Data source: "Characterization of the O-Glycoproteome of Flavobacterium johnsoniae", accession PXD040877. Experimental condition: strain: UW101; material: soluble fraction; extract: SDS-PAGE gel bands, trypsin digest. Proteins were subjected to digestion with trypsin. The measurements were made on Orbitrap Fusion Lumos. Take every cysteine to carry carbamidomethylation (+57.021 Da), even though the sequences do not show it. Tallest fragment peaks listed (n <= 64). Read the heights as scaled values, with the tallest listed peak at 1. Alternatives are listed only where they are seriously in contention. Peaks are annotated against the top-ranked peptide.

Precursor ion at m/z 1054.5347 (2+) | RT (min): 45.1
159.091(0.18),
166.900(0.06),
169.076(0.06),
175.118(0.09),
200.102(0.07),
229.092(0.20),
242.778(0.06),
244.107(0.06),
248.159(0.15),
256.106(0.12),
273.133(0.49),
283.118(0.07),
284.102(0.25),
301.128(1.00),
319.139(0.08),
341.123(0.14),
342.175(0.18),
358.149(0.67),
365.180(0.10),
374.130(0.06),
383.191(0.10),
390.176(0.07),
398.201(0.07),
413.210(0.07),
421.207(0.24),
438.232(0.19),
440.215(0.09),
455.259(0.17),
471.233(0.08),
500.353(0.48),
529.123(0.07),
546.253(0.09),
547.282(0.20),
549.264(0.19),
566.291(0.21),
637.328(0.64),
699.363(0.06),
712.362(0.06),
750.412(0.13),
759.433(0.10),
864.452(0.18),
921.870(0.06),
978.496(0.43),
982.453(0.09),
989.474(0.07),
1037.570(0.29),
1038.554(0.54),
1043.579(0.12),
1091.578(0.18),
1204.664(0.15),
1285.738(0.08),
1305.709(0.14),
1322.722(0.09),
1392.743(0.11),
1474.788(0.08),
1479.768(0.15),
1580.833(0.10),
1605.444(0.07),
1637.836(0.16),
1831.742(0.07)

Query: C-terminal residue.
K = lysine.

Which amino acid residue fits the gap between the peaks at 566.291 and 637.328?
They sit 71.037 apart, and that matches alanine (A) (residue mass 71.037).

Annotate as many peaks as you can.
248.159 -> y2 | 438.232 -> y3 | 566.291 -> y4 | 637.328 -> y5 | 750.412 -> y6 | 864.452 -> y7 | 978.496 -> y8 | 1091.578 -> y9 | 1204.664 -> y10 | 1305.709 -> y11 | 1392.743 -> y12 | 1479.768 -> y13 | 1580.833 -> y14 | 1637.836 -> y15 | 301.128 -> b2 | 358.149 -> b3 | 471.233 -> b4 | 421.207 -> y3-NH3 | 549.264 -> y4-NH3 | 283.118 -> b2-H2O | 284.102 -> b2-NH3 | 341.123 -> b3-NH3 | 273.133 -> a2 | 200.102 -> internal AQ | 229.092 -> internal NN | 244.107 -> internal WG | 319.139 -> internal QW[+3.9949] | 342.175 -> internal INN | 390.176 -> internal AQW[+3.9949] | 413.210 -> internal NNIA | 455.259 -> internal LINN | 159.091 -> immonium W

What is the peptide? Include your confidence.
{"NWGLGTSSTLINNIAQW[+3.9949]TK": "90%"}

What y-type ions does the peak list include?
y2, y3, y4, y5, y6, y7, y8, y9, y10, y11, y12, y13, y14 and y15.

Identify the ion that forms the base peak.
m/z 301.128 represents b2, namely the first 2 residues (NW), charge 1+.